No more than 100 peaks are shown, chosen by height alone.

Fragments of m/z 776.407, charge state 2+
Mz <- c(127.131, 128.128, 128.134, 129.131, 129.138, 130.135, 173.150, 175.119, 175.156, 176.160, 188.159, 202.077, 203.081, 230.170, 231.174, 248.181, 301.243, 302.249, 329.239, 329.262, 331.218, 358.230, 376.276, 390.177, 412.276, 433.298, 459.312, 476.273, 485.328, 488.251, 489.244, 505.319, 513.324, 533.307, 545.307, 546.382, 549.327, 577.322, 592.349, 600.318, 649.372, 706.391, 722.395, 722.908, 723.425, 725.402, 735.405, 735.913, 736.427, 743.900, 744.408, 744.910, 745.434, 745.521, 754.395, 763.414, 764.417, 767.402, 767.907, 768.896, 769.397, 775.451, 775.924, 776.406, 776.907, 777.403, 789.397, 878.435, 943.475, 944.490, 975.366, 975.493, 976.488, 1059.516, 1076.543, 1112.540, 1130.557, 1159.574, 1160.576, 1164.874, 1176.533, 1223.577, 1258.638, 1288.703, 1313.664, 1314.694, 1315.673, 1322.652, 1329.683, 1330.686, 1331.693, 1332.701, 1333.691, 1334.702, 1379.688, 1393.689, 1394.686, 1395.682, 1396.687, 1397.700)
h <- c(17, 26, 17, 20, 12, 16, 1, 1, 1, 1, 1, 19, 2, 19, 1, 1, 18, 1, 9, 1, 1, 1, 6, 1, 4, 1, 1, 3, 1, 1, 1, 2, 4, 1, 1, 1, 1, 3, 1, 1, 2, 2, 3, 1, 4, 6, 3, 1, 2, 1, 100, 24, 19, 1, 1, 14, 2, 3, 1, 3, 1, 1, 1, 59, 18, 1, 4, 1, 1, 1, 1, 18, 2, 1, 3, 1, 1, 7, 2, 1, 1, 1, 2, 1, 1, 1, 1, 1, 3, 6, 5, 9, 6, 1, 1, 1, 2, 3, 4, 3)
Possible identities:
1) (tmt)-VM(ox)TPDGGGSEK(tmt) (0.99)
PTMs: a TMT 6/10/11-plex tag on the N-terminus, oxidation on M2 and a TMT 6/10/11-plex tag on K11 | Monoisotopic mass: 1550.8016 Da | Explained intensity: 77% | Bonds covered: 10 of 10 | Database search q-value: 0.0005 | Observed mass: 1550.799 Da
Labelled peaks: 127.131 (reporter); 128.128 (reporter); 128.134 (reporter); 129.131 (reporter); 129.138 (reporter); 130.135 (reporter); 230.170 (whole tag); 231.174 (whole tag M+1); 301.243 (a1); 302.249 (a1 M+1); 329.239 (b1); 376.276 (y1); 412.276 (b2-CH4SO); 476.273 (b2); 488.251 (y8++); 505.319 (y2); 513.324 (b3-CH4SO); 549.327 (a3); 577.322 (b3); 592.349 (y3); 649.372 (y4); 706.391 (y5); 725.402 (b5-CH4SO); 744.408 (p-CH4SO++); 744.910 (p-CH4SO++ M+1); 763.414 (y6); 764.417 (y6 M+1); 767.402 (p-H2O++); 767.907 (p-H2O++ M+1); 776.406 (p++); 776.907 (p++ M+1); 777.403 (p++ M+2); 789.397 (b5); 878.435 (y7); 975.493 (y8); 976.488 (y8 M+1); 1059.516 (y9-NH3); 1076.543 (y9); 1112.540 (b10-CH4SO); 1159.574 (y10-CH4SO); 1160.576 (y10-CH4SO M+1); 1176.533 (b10); 1223.577 (y10)

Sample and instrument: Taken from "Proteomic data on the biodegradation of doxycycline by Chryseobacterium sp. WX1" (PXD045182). Sample origin: Chryseobacterium sp. P567. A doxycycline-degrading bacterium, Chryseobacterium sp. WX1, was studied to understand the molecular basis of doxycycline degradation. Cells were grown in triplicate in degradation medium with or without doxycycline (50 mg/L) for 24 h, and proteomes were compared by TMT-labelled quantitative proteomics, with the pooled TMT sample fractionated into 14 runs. The sample was digested using trypsin. Instrument and fragmentation method: Orbitrap Exploris 480, HCD.